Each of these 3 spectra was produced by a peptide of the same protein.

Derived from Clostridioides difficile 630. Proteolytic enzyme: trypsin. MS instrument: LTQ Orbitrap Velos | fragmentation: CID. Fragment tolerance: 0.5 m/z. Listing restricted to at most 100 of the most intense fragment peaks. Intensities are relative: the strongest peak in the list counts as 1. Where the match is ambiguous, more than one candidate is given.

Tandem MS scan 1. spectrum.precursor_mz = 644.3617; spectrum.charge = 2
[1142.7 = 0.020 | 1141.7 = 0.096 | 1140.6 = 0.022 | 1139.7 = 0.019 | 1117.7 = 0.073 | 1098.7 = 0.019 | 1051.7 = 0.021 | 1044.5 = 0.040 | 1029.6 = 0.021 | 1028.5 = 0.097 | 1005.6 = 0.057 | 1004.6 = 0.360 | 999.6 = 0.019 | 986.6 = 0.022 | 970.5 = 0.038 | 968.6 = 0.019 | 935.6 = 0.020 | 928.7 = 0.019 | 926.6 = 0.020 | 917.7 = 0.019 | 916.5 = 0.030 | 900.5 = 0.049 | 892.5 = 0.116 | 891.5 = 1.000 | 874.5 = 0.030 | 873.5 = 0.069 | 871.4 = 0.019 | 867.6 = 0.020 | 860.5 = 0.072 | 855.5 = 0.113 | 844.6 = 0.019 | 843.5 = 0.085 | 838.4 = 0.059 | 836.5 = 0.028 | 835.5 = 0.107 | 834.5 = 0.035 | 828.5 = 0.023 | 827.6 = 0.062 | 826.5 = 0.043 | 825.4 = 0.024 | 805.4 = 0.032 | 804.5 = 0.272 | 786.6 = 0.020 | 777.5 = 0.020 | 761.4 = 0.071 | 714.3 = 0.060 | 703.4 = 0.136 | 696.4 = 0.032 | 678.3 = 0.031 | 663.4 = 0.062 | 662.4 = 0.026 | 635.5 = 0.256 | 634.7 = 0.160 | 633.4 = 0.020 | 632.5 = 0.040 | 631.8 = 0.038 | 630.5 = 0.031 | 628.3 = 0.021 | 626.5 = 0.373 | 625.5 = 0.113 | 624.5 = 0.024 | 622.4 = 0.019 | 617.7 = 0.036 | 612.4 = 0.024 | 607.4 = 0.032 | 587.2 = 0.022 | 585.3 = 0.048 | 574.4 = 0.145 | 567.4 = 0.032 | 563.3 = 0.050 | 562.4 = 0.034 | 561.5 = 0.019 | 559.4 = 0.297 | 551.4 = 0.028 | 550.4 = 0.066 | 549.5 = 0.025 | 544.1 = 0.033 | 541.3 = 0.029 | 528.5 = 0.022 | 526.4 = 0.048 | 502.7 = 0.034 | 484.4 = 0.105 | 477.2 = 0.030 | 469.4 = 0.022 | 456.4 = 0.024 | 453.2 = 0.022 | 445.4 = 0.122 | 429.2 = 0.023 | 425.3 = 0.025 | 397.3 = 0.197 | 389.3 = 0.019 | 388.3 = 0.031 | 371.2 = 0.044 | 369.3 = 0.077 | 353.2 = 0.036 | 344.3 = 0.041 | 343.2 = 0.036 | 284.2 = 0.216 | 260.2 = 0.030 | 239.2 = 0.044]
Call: GILISTEEGQLK (confidence 99%)
Marked peaks: 260.2 y(2), 284.2 b(3), 369.3 a(4), 371.2 y(3)-17, 388.3 y(3), 397.3 b(4), 445.4 y(4), 456.4 a(5), 484.4 b(5), 559.4 y(10)^2, 567.4 b(6)-18, 574.4 y(5), 635.5 p-18^2, 696.4 b(7)-18, 703.4 y(6), 804.5 y(7), 805.4 y(7) 13C, 825.4 b(8)-18, 843.5 b(8), 844.6 b(8) 13C, 873.5 y(8)-18, 891.5 y(8), 892.5 y(8) 13C, 900.5 b(9), 986.6 y(9)-18, 1004.6 y(9), 1005.6 y(9) 13C, 1028.5 b(10), 1029.6 b(10) 13C, 1117.7 y(10), 1141.7 b(11), 1142.7 b(11) 13C

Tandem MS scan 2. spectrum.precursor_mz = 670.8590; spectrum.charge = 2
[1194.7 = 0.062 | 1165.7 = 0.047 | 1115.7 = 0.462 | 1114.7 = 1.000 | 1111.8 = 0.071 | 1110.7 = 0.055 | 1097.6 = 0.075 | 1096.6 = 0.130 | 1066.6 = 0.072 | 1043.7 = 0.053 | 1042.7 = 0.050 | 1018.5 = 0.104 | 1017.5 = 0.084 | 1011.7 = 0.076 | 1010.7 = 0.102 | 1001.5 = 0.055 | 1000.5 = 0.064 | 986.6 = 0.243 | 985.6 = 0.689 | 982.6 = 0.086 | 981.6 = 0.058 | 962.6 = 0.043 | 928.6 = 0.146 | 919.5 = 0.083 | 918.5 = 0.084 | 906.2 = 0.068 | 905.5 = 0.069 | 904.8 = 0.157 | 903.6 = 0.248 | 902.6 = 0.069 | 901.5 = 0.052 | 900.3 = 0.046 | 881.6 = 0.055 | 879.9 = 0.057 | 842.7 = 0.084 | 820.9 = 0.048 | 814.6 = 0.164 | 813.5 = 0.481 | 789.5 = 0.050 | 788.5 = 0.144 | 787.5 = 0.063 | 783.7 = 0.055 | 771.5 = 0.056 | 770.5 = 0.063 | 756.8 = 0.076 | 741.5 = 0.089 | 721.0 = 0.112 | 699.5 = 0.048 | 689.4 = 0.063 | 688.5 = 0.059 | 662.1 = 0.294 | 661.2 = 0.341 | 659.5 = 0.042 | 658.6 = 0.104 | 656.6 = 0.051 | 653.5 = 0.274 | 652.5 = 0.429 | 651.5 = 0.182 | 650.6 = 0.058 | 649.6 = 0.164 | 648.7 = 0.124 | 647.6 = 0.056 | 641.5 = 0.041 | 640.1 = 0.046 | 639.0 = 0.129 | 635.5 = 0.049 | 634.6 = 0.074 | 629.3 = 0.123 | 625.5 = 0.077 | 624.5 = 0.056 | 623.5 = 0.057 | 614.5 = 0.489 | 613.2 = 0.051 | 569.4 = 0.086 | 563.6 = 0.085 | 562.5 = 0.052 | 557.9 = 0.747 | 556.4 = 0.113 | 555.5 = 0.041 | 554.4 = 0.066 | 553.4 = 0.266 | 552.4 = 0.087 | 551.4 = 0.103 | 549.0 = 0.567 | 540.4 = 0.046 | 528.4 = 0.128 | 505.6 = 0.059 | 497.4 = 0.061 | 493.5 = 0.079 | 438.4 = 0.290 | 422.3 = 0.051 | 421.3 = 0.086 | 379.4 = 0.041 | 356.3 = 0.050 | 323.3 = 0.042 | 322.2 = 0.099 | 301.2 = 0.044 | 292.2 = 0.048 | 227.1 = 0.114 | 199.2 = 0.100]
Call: LLEGDFIDYKK (confidence 99%)
Marked peaks: 227.1 b(2), 356.3 b(3), 421.3 y(3)-17, 438.4 y(3), 528.4 b(5), 549.0 y(9)-18^2, 553.4 y(4), 554.4 y(4) 13C, 557.9 y(9)^2, 614.5 y(10)^2, 770.5 b(7)-18, 788.5 b(7), 789.5 b(7) 13C, 813.5 y(6), 814.6 y(6) 13C, 903.6 b(8), 928.6 y(7), 985.6 y(8), 986.6 y(8) 13C, 1066.6 b(9), 1096.6 y(9)-18, 1114.7 y(9), 1115.7 y(9) 13C, 1194.7 b(10)

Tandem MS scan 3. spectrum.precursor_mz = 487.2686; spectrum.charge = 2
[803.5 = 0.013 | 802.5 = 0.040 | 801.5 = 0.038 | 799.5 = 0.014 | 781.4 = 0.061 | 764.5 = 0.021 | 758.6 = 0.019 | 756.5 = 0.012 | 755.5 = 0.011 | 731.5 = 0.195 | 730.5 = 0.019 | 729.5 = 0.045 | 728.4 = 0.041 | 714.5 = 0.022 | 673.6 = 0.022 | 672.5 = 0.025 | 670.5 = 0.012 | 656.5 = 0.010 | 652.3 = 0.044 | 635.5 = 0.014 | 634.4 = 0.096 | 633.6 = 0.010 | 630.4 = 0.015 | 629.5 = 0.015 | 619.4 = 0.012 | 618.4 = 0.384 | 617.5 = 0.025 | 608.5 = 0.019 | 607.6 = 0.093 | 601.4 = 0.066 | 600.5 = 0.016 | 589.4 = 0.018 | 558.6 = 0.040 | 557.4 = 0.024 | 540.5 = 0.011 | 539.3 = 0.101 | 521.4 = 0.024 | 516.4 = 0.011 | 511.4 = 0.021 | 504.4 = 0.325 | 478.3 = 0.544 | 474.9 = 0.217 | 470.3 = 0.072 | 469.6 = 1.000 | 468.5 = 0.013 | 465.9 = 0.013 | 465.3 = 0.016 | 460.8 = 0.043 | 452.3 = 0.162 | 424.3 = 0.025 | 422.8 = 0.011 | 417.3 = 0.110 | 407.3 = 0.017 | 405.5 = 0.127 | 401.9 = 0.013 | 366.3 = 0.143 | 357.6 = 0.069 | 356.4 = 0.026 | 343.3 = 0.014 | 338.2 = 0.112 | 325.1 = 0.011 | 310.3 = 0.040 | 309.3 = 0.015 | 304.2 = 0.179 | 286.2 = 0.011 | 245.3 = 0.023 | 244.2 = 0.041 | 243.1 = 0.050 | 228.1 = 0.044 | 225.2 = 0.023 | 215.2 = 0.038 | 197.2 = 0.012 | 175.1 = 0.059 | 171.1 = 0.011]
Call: ELLNSIER (confidence 99%)
Marked peaks: 175.1 y(1), 215.2 a(2), 225.2 b(2)-18, 243.1 b(2), 304.2 y(2), 338.2 b(3)-18, 356.4 b(3), 366.3 y(6)^2, 417.3 y(3), 452.3 b(4)-18, 470.3 b(4), 478.3 p-18^2, 504.4 y(4), 539.3 b(5)-18, 540.5 b(5)-18 13C, 557.4 b(5), 601.4 y(5)-17, 618.4 y(5), 619.4 y(5) 13C, 652.3 b(6)-18, 714.5 y(6)-17, 731.5 y(6), 781.4 b(7)-18

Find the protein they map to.
Beta sliding clamp (dnaN, Q18C88).

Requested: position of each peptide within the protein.
GILISTEEGQLK (32-43), LLEGDFIDYKK (234-244), ELLNSIER (260-267).

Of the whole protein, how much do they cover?
The peptides include 31 of the 368 residues of the protein (8%).